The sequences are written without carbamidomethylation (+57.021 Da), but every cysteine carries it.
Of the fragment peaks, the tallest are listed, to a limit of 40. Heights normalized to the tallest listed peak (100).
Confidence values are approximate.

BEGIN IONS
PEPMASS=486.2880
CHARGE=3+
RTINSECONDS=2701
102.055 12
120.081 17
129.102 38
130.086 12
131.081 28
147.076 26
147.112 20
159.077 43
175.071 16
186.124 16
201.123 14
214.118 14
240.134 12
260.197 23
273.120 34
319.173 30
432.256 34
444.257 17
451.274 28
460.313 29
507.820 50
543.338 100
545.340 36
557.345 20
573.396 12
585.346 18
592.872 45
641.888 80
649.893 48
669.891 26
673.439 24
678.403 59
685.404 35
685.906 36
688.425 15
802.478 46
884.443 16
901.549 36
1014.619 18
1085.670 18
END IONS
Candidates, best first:
#1 TGNVALVEKLLSGR [99%]
Modifications: none; Elemental formula: C63H113N19O20; Calculated monoisotopic mass: 1455.8409 Da; Mass error: +0.9 ppm; Matched intensity: 62%; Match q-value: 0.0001
Explained peaks:
319.173,y3+
432.256,y4+
545.340,y5+
673.439,y6+
802.478,y7+
901.549,y8+
451.274,y8++
507.820,y9++
1085.670,y10+
543.338,y10++
592.872,y11++
649.893,y12++
678.403,y13++
159.077,b2+
273.120,b3+
669.891,y13-NH3++
131.081,a2+
186.124,NV-CO internal
201.123,LS internal
214.118,NV internal
102.055,immonium E

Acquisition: Sample conditions: run type: standard; material: synthetic tryptic peptide pool. The measurements used Orbitrap Fusion ETD as the mass spectrometer and HCD for fragmentation. Source: synthetic peptides.